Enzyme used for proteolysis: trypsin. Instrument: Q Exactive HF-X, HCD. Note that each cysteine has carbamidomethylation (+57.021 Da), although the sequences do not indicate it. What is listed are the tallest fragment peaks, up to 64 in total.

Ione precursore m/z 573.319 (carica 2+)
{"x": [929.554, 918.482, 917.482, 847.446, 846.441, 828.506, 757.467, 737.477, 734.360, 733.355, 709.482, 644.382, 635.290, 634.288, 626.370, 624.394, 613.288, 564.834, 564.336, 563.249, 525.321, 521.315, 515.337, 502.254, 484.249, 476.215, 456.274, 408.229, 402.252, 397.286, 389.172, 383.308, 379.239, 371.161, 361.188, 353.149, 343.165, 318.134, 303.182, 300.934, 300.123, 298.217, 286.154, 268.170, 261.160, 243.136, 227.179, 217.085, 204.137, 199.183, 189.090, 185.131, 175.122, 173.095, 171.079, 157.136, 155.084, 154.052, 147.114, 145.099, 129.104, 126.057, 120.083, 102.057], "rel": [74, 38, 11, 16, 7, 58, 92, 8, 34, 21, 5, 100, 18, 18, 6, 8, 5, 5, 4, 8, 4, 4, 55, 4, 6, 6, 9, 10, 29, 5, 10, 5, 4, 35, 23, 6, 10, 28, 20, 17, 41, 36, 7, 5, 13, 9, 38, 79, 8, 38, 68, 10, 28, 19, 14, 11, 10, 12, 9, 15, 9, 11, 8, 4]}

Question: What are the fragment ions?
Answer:
- 175.122: y1 +R
- 303.182: y2 +Q
- 402.252: y3 +V
- 515.337: y4 +L
- 644.382: y5 +E
- 757.467: y6 +L
- 379.239: y6++
- 828.506: y7 +A
- 929.554: y8 +T
- 217.085: b2 +SE
- 318.134: b3 +T
- 389.172: b4 +A
- 502.254: b5 +L
- 286.154: y2-NH3
- 626.370: y5-H2O
- 456.274: y8-H2O++
- 300.123: b3-H2O
- 371.161: b4-H2O
- 484.249: b5-H2O
- 613.288: b6-H2O
- 189.090: a2
- 145.099: int. TA-CO
- 155.084: int. TA-H2O
- 157.136: int. AL-CO
- 173.095: int. TA
- 185.131: int. AL
- 243.136: int. LE
- 102.057: imm. E

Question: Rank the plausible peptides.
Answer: {"SETALELVQR": "almost certain"}